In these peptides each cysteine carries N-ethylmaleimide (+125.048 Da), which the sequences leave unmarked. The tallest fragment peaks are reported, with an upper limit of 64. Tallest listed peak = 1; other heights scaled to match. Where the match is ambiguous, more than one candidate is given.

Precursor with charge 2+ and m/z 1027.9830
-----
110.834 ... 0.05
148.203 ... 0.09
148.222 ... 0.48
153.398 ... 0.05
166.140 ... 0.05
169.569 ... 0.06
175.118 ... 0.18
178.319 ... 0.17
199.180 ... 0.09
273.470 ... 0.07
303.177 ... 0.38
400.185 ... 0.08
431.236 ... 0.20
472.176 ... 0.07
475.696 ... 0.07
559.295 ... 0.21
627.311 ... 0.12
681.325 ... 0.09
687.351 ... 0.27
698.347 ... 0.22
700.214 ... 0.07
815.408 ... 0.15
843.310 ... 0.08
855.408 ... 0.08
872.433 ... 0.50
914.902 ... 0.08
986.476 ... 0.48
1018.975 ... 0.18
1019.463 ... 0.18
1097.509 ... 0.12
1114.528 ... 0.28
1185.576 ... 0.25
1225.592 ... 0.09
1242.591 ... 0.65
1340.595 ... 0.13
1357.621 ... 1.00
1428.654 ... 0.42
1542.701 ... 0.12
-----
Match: LLDGGGNAN[Deamidated]GAQNGQQQQGAR
Est. probability: 99%
Runners-up: nothing close
Mods: deamidation on N9; Elemental formula: C80H131N31O33; Calculated mass: 2053.9526 Da; Share of listed intensity explained: 81%; Bonds covered: 15 of 20; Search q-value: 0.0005
Assignments: {"y1": 175.118, "a2": 199.180, "y3": 303.177, "y4": 431.236, "y5": 559.295, "b7": 627.311, "b8-NH3": 681.325, "y6": 687.351, "b8": 698.347, "y7": 815.408, "y8-NH3": 855.408, "y8": 872.433, "y19²⁺": 914.902, "y9": 986.476, "p-H2O²⁺": 1018.975, "p-NH3²⁺": 1019.463, "y10-NH3": 1097.509, "y10": 1114.528, "y11": 1185.576, "y12": 1242.591, "y13-NH3": 1340.595, "y13": 1357.621, "y14": 1428.654, "y15": 1542.701}

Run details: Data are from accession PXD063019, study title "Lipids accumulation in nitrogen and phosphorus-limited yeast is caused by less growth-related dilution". Organisms in this study: Yarrowia lipolytica and Rhodotorula toruloides. Proteins were cut into peptides with trypsin. These are HCD spectra.